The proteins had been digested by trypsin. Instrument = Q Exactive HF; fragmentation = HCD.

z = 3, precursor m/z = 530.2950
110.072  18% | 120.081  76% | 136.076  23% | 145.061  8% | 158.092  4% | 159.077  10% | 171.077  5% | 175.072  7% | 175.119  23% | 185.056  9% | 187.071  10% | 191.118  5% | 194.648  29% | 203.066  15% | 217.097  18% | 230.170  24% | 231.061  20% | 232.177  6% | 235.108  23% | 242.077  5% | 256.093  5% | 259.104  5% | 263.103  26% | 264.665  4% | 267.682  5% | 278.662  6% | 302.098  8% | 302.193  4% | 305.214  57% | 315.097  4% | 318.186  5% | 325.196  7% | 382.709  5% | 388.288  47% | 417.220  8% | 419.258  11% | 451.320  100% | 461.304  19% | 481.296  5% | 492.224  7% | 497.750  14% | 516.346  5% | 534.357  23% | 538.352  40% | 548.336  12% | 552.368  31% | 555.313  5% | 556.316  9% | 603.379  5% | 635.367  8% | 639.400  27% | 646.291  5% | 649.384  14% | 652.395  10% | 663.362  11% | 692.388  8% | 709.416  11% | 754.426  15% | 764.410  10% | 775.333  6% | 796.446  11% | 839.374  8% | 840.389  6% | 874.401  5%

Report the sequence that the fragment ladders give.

The precursor at m/z 530.2950 with charge 3+ has a neutral mass of 1587.863 Da.

y fragments, read from the C-terminus, starting with one water and one proton (19.018):
y1 451.320: +432.302 = K(+304.21)
y2 552.368: +101.048 = T
y3 639.400: +87.032 = S
y4 754.426: +115.026 = D
Interval from the last y ion to the full peptide (MH+): 834.44 = residues left unassigned

The b-ion series, read from the N-terminus, with a start of 1.007 (one proton):
b2 534.357: +533.350 = a gap consistent with K(+304.21) + T
b3 649.384: +115.027 = D
b4 764.410: +115.026 = D

Given the precursor mass, the b ion at 764.410 and the y ion at 754.426 break bonds that are 71.04 apart: A

Combined: [533.350 Da]DDADSTK[+304.2071]. These steps give only the mass of each gap.

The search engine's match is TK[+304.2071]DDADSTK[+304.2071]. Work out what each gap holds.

Gap 533.350 -> TK[+304.2071] (533.350)
Total: 1587.860 Da calculated, 1587.863 Da from the precursor.

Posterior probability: 0.99
Ion assignments: y1 = 451.320; y2 = 552.368; y3 = 639.400; y4 = 754.426; b2 = 534.357; b2^2 = 267.682; b3 = 649.384; b3^2 = 325.196; b4 = 764.410; b4^2 = 382.709; b2-H2O = 516.346; DDA internal = 302.098; K[+304.2071]DD internal = 663.362; tag ion = 305.214